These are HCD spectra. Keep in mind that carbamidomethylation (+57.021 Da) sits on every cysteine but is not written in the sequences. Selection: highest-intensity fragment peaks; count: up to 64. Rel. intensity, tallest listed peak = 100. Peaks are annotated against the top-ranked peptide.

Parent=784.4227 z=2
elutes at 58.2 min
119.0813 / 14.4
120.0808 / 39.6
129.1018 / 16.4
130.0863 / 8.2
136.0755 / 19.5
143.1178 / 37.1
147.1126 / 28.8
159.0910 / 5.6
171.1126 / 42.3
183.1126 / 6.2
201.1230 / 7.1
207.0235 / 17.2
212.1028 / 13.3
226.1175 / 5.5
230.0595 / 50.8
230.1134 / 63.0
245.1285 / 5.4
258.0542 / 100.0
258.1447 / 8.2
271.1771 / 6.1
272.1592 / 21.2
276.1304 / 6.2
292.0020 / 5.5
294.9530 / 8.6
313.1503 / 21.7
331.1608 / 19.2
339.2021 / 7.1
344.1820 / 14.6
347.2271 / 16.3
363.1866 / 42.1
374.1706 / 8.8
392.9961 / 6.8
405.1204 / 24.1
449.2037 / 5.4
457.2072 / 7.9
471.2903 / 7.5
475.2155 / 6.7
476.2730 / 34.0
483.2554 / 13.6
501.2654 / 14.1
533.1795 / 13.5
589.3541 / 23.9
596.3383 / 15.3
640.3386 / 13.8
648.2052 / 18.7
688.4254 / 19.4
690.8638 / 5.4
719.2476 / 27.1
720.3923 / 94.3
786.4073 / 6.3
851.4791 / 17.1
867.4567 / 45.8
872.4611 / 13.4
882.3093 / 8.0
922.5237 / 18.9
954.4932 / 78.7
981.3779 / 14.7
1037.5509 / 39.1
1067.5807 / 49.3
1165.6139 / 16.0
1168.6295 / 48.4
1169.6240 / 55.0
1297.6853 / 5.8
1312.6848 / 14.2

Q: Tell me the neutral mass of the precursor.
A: Result 1566.831 Da; calc: (m/z − 1.00728) × 2.

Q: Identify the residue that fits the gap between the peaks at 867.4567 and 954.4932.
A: The gap equals 87.0365 and corresponds to serine (S), which has a residue mass of 87.0320.

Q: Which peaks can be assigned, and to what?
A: 147.11 y1 +K, 347.23 y3 +TV, 476.27 y4 +E, 720.39 y6 +PF, 867.46 y7 +F, 954.49 y8 +S, 1067.58 y9 +L, 1168.63 y10 +T, 171.11 b2 +AV, 272.16 b3 +T, 501.27 b5 +QT, 129.10 y1-18, 130.09 y1-17, 640.34 y11-17^2, 690.86 y12-17^2, 483.26 b5-18, 596.34 b6-18, 143.12 a2, 183.11 internal VT-18, 201.12 internal VT, 212.10 internal TQ-18, 230.11 internal TQ, 245.13 internal FP, 313.15 internal TQT-18, 331.16 internal TQT, 374.17 internal PFE, 475.22 internal PFET, 120.08 imm(F), 1169.62 y10 M+1

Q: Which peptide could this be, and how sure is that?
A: AVTQTLSFPFETVK
Match confidence: firm, 99%

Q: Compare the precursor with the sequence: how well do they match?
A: Expected m/z 784.4220; deviation +0.9 ppm.

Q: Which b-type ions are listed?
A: b2, b3 and b5.